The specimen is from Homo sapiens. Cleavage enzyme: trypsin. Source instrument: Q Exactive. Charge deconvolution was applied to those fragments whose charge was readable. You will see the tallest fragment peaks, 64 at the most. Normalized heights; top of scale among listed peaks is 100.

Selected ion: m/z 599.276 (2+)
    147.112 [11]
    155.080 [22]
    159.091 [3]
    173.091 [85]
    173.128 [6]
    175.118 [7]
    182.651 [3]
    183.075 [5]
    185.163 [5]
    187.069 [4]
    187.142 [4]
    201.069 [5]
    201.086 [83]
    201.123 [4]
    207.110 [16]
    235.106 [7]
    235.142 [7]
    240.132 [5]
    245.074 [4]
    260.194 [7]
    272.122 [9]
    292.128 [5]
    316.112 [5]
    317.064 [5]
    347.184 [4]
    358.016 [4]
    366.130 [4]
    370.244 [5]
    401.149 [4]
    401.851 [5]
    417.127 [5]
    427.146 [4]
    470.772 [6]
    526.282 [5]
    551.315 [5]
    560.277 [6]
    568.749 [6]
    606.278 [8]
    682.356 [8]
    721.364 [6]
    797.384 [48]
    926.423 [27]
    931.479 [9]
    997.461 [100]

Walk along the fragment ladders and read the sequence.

The precursor, m/z 599.276 with charge state 2+, has neutral mass 1196.537 Da.

y ladder as read from the C-terminus, with water plus a proton (19.018) as the base:
y1 147.112: +128.094 = K
y2 260.194: +113.082 = L/I
y4 551.315: +291.121 = a gap (could be Q + Y, in either order)
y5 682.356: +131.041 = M
y6 797.384: +115.028 = possibly D
y7 926.423: +129.039 = E
y8 997.461: +71.038 = A
How far from the last y ion to MH+? 200.08 = a gap (could be A + E, in either order)

b series read N-terminus first; origin at a proton (1.007):
b2 201.086: +200.079 = a gap (could be A + E, or C + P, in either order)
b3 272.122: +71.036 = A

Partial sequence: [200.079 Da]AE[115.028 Da]M[291.121 Da]LK. Read L as L or I.

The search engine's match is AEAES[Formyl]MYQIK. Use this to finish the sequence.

200.079 = AE (calculated 200.080)
115.028 = S[Formyl] (calculated 115.027)
291.121 = YQ (calculated 291.122)
The peptide's calculated mass is 1196.538 Da.

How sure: highly likely, 90%
Fragment assignments:
147.11 y1
173.09 a2
183.08 b2-H2O
201.09 b2
245.07 internal ES[Formyl]
260.19 y2
272.12 b3
292.13 internal YQ
316.11 internal AES[Formyl]
370.24 y3-H2O
551.32 y4
682.36 y5
797.38 y6
926.42 y7
997.46 y8